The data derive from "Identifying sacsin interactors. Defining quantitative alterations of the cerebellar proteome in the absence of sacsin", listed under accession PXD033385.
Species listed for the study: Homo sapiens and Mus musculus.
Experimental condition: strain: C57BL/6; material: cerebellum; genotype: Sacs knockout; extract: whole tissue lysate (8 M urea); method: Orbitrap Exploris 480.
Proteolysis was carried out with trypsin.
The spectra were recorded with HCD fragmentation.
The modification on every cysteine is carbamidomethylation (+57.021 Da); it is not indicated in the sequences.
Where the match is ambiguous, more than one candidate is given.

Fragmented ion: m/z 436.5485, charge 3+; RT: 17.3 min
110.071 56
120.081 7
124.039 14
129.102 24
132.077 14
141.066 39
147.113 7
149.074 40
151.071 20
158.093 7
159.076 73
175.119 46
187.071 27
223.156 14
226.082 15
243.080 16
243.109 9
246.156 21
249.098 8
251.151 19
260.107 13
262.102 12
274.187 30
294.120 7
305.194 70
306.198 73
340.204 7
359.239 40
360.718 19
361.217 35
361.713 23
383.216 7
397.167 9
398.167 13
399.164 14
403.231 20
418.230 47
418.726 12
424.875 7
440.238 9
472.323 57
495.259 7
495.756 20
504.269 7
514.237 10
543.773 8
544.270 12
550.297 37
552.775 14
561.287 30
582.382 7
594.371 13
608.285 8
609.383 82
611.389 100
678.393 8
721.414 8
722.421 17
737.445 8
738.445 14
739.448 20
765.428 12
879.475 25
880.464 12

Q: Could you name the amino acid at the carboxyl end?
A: R (arginine).

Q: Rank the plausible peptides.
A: GENQNSKFEVR
Conf.: 99%
Runners-up: none

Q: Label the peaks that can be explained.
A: [(175.119, "y1"), (274.187, "y2"), (403.231, "y3"), (550.297, "y4"), (678.393, "y5"), (765.428, "y6"), (383.216, "y6^2+"), (879.475, "y7"), (440.238, "y7^2+"), (504.269, "y8^2+"), (561.287, "y9^2+"), (187.071, "b2"), (158.093, "y1-NH3"), (495.259, "y8-H2O^2+"), (495.756, "y8-NH3^2+"), (552.775, "y9-NH3^2+"), (159.076, "a2"), (120.081, "Imm-F")]

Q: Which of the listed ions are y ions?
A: y1, y2, y3, y4, y5, y6, y7, y8 and y9.

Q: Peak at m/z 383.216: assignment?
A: Assignment for m/z 383.216: y6^2+, i.e. the last 6 residues (SKFEVR), charge 2+.

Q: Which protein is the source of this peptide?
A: Secretogranin-1 (Chgb, P16014, Mus musculus), residues 74 to 84.

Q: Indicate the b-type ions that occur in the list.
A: b2.